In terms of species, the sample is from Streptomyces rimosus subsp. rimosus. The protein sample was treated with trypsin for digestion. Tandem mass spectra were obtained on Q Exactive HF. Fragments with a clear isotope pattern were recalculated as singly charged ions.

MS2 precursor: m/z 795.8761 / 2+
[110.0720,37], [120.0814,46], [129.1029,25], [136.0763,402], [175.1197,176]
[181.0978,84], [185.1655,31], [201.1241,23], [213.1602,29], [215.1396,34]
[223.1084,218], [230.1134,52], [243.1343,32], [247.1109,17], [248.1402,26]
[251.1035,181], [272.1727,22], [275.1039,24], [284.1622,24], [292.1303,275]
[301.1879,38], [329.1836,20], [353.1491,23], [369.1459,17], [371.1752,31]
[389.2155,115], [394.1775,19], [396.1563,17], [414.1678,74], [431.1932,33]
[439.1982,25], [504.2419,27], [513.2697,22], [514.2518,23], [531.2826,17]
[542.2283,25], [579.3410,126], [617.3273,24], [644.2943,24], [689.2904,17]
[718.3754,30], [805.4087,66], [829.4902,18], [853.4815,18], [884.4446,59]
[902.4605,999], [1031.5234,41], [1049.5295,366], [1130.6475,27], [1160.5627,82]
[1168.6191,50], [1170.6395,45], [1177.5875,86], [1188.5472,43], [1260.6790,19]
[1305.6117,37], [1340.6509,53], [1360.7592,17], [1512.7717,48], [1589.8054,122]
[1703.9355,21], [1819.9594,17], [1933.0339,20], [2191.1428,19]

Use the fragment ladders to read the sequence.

The precursor's neutral mass is 1589.738 Da, given m/z 795.8761 and charge 2+.

y series, read from the C-terminus, starting from water plus a proton (19.018):
y1 175.1197: +156.1019 = R
y3 389.2155: +214.0958 = tentatively D + V, order unknown
y4 504.2419: +115.0264 = D
y5 617.3273: +113.0854 = L/I
y6 718.3754: +101.0481 = T
y7 805.4087: +87.0333 = S
y8 902.4605: +97.0518 = P
y9 1049.5295: +147.0690 = F
y10 1177.5875: +128.0580 = Q
y11 1340.6509: +163.0634 = Y
From the last y ion up to MH+: 250.09 = tentatively S + Y, order unknown

b ions, from the N-terminus, starting at a proton (1.007):
b2 251.1035: +250.0962 = tentatively S + Y, order unknown
b3 414.1678: +163.0643 = Y
b4 542.2283: +128.0605 = Q
b5 689.2904: +147.0621 = F

The steps fix (250.0962 Da)YQFPSTLD(214.0958 Da)R, where a mass stands for residues that they leave open. L stands for leucine or isoleucine, which have the same mass.

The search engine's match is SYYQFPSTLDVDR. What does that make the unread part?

SY accounts for the 250.0962 gap (calc. 250.095).
VD accounts for the 214.0958 gap (calc. 214.095).
Total: 1589.736 Da calculated, 1589.738 Da from the precursor.

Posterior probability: 99%
Marked peaks: 120.0814 -> imm(F), 136.0763 -> imm(Y), 175.1197 -> y1, 215.1396 -> internal TL, 223.1084 -> a2, 251.1035 -> b2, 292.1303 -> internal YQ, 389.2155 -> y3, 396.1563 -> b3-H2O, 414.1678 -> b3, 439.1982 -> internal YQF, 504.2419 -> y4, 514.2518 -> internal PSTLD, 542.2283 -> b4, 617.3273 -> y5, 689.2904 -> b5, 718.3754 -> y6, 805.4087 -> y7, 884.4446 -> y8-H2O, 902.4605 -> y8, 1031.5234 -> y9-H2O, 1049.5295 -> y9, 1160.5627 -> y10-NH3, 1177.5875 -> y10, 1340.6509 -> y11